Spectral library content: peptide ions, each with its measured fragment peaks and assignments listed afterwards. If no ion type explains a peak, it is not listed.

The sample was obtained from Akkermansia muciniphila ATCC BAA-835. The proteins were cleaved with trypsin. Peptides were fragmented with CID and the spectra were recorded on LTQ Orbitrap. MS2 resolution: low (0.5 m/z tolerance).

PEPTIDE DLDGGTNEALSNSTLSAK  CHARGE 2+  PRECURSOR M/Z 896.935
305.12:0.113 = y3+
541.17:0.027 = b6-H2O+
606.28:0.161 = y6+
672.97:0.055 = b7+
720.22:0.247 = y7+
725.42:0.216 = y15++
782.69:0.328 = y16++
784.11:0.177 = b8-H2O+
802.15:0.283 = b8+
807.40:1.000 = y8+
855.15:0.182 = b9-H2O+
873.18:0.197 = b9+
874.33:0.030 = b9+ isotope
920.30:0.567 = y9+
968.26:0.325 = b10-H2O+
973.42:0.033 = y10-H2O+
986.23:0.546 = b10+
991.39:0.709 = y10+
1055.32:0.104 = b11-H2O+
1073.24:0.206 = b11+
1120.35:0.280 = y11+
1187.41:0.063 = b12+
1234.33:0.360 = y12+
1335.34:0.163 = y13+
1392.62:0.085 = y14+
1488.46:0.396 = b15+
Estimated probability: 99%

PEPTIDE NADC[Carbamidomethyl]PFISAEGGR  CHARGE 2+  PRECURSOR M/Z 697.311
283.03:0.110 = b3-H2O+
301.01:0.060 = b3+
461.03:0.311 = b4+
547.21:0.281 = y10++
576.32:0.516 = y6+
604.62:0.200 = y11++
640.18:0.144 = y12++
688.35:0.212 = prec-H2O++
801.14:0.302 = b7-NH3+
818.15:0.343 = b7+
905.21:0.087 = b8+
933.35:1.000 = y9+
976.33:0.065 = b9+
1093.40:0.275 = y10+
1208.42:0.328 = y11+
Estimated probability: 99%

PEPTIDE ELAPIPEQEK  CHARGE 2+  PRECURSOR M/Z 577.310
214.93:0.028 = a2+
225.09:0.022 = b2-H2O+
243.11:0.050 = b2+
295.97:0.029 = b3-H2O+
313.90:0.121 = b3+
420.85:0.290 = y7++
456.17:0.183 = y8++
524.16:0.080 = b5+
630.34:0.993 = y5+
840.32:1.000 = y7+
911.38:0.147 = y8+
912.55:0.017 = y8+ isotope
Estimated probability: 99%